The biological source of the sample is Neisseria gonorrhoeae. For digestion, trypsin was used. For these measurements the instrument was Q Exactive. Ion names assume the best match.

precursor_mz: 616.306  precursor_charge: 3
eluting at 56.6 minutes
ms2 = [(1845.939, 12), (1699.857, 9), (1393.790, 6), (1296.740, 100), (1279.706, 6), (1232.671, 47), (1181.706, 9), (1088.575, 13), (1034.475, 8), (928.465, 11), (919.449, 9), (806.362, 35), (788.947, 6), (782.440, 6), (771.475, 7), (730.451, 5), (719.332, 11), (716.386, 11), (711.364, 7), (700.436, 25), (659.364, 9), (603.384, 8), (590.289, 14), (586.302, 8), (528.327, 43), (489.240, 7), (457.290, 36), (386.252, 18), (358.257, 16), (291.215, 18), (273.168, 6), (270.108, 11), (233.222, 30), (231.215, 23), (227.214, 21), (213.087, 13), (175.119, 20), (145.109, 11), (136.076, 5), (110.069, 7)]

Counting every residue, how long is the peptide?
17 residues in total.

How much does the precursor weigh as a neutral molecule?
In daltons, 1845.896, from (m/z − 1.00728) × 3.

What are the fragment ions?
y1 +R (175.119), y4 +AQD (489.240), y5 +T (590.289), y6 +E (719.332), y7 +S (806.362), y8 +I (919.449), y9 +D (1034.475), b2 +[+144.1021]-AG (273.168), b3 +I (386.252), b4 +A (457.290), b5 +A (528.327), b6 +M (659.364), b7 +G (716.386), b9 +PD (928.465), a3 (358.257), internal-GPD (270.108), cleaved tag (145.109)

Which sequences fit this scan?
  [+144.1021]-AGIAAMGPDISETAQDR, very strong

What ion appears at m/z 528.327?
m/z 528.327 corresponds to b5, i.e. the first 5 residues (AGIAA), charge 1+.